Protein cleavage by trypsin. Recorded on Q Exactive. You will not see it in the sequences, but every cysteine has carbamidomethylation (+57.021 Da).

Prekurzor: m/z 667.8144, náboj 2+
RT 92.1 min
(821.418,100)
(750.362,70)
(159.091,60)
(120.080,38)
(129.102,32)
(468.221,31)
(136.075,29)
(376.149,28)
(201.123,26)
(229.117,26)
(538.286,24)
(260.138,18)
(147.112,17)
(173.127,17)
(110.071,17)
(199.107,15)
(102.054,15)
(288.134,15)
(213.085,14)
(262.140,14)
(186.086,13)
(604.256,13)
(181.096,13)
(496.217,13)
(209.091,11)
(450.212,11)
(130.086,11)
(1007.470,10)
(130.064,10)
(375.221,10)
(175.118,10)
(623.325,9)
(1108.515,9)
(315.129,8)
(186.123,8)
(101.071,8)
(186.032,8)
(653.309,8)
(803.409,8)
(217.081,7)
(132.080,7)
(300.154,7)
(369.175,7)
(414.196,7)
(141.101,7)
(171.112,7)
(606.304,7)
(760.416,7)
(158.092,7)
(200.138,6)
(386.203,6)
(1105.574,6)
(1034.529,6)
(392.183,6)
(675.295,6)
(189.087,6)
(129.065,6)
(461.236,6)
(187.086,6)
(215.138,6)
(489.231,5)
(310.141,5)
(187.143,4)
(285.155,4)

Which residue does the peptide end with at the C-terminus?
Lysine [K].

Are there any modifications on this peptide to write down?
No, none to report.

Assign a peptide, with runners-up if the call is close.
#1 EPTWAPDYLDK: near certain, 99%

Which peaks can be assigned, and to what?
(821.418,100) y7+
(750.362,70) y6+
(159.091,60) W immonium
(120.080,38) unknown
(129.102,32) y1-H2O+
(468.221,31) unknown
(136.075,29) Y immonium
(376.149,28) int(PDY)
(201.123,26) int(LD-CO)
(229.117,26) int(LD)
(538.286,24) y4+
(260.138,18) int(TW-CO)
(147.112,17) y1+
(173.127,17) unknown
(110.071,17) unknown
(199.107,15) a2+
(102.054,15) a1+
(288.134,15) int(TW)
(213.085,14) int(PD)
(262.140,14) y2+
(186.086,13) unknown
(604.256,13) int(PDYLD)
(181.096,13) unknown
(496.217,13) b4-H2O+
(209.091,11) b2-H2O+
(450.212,11) unknown
(130.086,11) y1-NH3+
(1007.470,10) y8+
(130.064,10) unknown
(375.221,10) y3+
(175.118,10) unknown
(623.325,9) unknown
(1108.515,9) y9+
(315.129,8) unknown
(186.123,8) unknown
(101.071,8) unknown
(186.032,8) unknown
(653.309,8) y5+
(803.409,8) unknown
(217.081,7) unknown
(132.080,7) unknown
(300.154,7) a3+
(369.175,7) unknown
(414.196,7) unknown
(141.101,7) unknown
(171.112,7) unknown
(606.304,7) unknown
(760.416,7) unknown
(158.092,7) unknown
(200.138,6) unknown
(386.203,6) unknown
(1105.574,6) unknown
(1034.529,6) unknown
(392.183,6) unknown
(675.295,6) unknown
(189.087,6) unknown
(129.065,6) unknown
(461.236,6) unknown
(187.086,6) unknown
(215.138,6) unknown
(489.231,5) int(PDYL)
(310.141,5) b3-H2O+
(187.143,4) unknown
(285.155,4) unknown

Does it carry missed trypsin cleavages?
No missed cleavages.

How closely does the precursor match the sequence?
The deviation from the calculated m/z of 667.8168 is -3.6 ppm.

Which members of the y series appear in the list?
y1, y2, y3, y4, y5, y6, y7, y8 and y9.

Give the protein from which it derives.
Short-chain collagen C4 (MEDL_18867, A0A8S3R8F5), residues 35 to 45 (other genes whose proteins hold it: 1).